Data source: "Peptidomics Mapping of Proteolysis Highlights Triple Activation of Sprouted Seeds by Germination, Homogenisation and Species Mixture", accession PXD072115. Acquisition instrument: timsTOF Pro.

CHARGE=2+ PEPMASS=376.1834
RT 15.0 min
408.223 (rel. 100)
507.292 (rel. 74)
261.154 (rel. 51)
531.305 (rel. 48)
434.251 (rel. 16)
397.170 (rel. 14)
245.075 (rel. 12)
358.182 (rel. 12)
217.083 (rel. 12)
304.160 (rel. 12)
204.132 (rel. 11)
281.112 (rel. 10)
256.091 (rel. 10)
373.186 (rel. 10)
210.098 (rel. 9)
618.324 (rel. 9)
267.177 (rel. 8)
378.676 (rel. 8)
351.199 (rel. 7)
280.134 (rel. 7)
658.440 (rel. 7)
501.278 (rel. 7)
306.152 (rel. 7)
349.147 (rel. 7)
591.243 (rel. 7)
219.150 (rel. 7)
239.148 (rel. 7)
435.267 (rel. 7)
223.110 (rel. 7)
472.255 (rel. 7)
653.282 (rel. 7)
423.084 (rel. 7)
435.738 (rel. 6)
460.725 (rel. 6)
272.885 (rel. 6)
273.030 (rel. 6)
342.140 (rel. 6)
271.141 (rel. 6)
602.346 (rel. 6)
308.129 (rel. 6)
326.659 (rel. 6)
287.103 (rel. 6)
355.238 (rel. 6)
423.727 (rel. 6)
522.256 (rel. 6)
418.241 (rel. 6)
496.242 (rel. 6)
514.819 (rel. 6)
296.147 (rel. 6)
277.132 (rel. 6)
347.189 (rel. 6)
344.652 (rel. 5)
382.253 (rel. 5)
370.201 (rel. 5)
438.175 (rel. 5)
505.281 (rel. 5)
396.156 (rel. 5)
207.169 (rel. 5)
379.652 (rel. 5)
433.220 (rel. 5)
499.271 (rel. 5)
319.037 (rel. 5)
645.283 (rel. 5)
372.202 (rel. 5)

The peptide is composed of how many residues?
The peptide has 7 residues.

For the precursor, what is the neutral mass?
A neutral mass of 750.352 Da follows from (m/z − 1.00728) × 2.

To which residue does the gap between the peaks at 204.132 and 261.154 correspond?
The spacing of 57.022 matches glycine (G), whose residue mass is 57.021.

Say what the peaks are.
* 204.132 = y2 +GK
* 261.154 = y3 +G
* 408.223 = y4 +F
* 507.292 = y5 +V
* 245.075 = b2 +DE
* 618.324 = y6-H2O
* 217.083 = a2

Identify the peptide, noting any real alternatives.
  DEVFGGK, 98%

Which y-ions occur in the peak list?
y2, y3, y4 and y5.

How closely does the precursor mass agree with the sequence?
Expected m/z 376.1847; deviation -3.4 ppm.

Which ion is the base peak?
What appears at m/z 408.223 is y4, namely the last 4 residues (FGGK), charge 1+.

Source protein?
Late embryogenesis abundant protein At3g53040-like (LOC101494467, A0A1S2Y0W2, Cicer arietinum), residues 223 to 229.